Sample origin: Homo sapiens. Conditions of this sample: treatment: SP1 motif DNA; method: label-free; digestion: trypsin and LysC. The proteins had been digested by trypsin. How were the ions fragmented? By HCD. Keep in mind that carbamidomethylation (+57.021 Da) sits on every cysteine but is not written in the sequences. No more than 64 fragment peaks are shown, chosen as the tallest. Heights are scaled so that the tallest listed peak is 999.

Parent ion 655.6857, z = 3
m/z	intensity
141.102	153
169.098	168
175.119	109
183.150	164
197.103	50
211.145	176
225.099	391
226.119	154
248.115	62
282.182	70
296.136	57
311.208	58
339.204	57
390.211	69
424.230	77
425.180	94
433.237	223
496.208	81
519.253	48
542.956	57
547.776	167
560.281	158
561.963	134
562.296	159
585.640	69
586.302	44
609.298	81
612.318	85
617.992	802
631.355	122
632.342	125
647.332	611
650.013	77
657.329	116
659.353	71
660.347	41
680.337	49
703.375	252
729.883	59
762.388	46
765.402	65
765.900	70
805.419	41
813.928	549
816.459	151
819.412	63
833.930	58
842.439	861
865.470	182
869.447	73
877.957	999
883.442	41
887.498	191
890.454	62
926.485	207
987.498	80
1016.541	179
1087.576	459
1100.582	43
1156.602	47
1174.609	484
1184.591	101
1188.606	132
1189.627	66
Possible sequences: {"LPAGPANRPPEPHTQVQR": "almost certain"}
Mods: none
Calculated monoisotopic mass: 1964.0340 Da
Error: +0.6 ppm
Backbone bonds with an ion: 10 of 17
Protein: Msx2-interacting protein (SPEN, Q96T58)
Position in protein: 3404-3421
Species: Homo sapiens
Order not fixed by the main ion series: N7-R8, P9-E11, P12-H13, T14-Q17
Annotation: [(141.10, "PA-CO internal"), (169.10, "PA internal"), (175.12, "y1"), (183.15, "a2"), (211.15, "b2"), (226.12, "PAG internal"), (282.18, "b3"), (311.21, "a4"), (339.20, "b4"), (424.23, "y7-H2O(2+)"), (433.24, "y7(2+)"), (561.96, "y15(3+)"), (562.30, "y15(3+)+i"), (585.64, "y16(3+)"), (586.30, "y10-NH3(2+)"), (617.99, "y17(3+)"), (631.36, "y5"), (650.01, "precursor-NH3(3+)"), (729.88, "y12(2+)"), (765.40, "y13(2+)"), (765.90, "y13(2+)+i"), (805.42, "y14-NH3(2+)"), (813.93, "y14(2+)"), (833.93, "y15-NH3(2+)"), (842.44, "y15(2+)"), (865.47, "y7"), (869.45, "y16-NH3(2+)"), (877.96, "y16(2+)"), (926.49, "y17(2+)"), (1100.58, "b11"), (1188.61, "y10")]
Looks chimeric with: HSAEAIALEQSR [z=2] - b2 225.10, b3 296.14, y3 390.21, b4 425.18, y4 519.25, b6 609.30, y5 632.34, b7 680.34, y6 703.38, y7 816.46, y8 887.50, y9 1016.54, y10 1087.58, y11 1174.61